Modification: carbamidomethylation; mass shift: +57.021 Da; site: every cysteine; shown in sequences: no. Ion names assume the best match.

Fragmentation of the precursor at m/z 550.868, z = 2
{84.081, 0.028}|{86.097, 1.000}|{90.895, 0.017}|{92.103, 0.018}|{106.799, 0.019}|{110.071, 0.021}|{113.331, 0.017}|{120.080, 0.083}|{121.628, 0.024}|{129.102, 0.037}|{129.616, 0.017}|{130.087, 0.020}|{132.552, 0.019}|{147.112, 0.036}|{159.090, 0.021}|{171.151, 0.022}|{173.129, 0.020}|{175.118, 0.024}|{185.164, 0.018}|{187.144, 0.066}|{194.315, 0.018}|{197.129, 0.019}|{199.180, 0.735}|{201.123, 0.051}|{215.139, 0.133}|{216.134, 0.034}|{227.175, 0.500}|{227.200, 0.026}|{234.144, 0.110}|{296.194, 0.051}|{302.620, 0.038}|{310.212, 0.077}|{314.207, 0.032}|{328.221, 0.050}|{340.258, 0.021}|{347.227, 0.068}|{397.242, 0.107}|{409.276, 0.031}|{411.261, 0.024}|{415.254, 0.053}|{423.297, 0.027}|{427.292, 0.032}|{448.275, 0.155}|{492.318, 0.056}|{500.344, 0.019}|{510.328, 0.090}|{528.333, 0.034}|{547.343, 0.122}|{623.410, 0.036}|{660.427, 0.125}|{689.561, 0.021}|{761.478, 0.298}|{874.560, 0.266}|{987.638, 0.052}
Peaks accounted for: 147.112 = y1+, 234.144 = y2+, 347.227 = y3+, 448.275 = y4+, 547.343 = y5+, 660.427 = y6+, 761.478 = y7+, 874.560 = y8+, 987.638 = y9+, 227.175 = b2+, 340.258 = b3+, 129.102 = y1-H2O+, 130.087 = y1-NH3+, 216.134 = y2-H2O+, 423.297 = b4-H2O+, 199.180 = a2+, 173.129 = internal-VT-CO, 187.144 = internal-IT-CO, 197.129 = internal-IT-H2O, 201.123 = internal-VT, 215.139 = internal-IT, 296.194 = internal-TIV-H2O, 310.212 = internal-LIT-H2O, 314.207 = internal-TIV, 328.221 = internal-LIT, 415.254 = internal-TIVT, 427.292 = internal-ITIV, 84.081 = Imm-K-NH3, 86.097 = Imm-L/I
Sequence: ILITIVTISK
How sure: 99%
Modifications: none
Intensity explained: 84%
Bonds covered: 9 of 9
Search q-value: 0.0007
Source protein: PCI domain-containing protein (ASPBRDRAFT_114670, A0A1L9V2S8)
Order not fixed by the main ion series: none

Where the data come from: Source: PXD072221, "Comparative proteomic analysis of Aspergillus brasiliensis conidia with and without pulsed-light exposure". This one is from Aspergillus brasiliensis CBS 101740. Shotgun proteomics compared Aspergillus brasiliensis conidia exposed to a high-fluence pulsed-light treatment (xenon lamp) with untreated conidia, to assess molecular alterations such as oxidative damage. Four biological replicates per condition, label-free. Digestion enzyme: trypsin. Recorded on Q Exactive HF.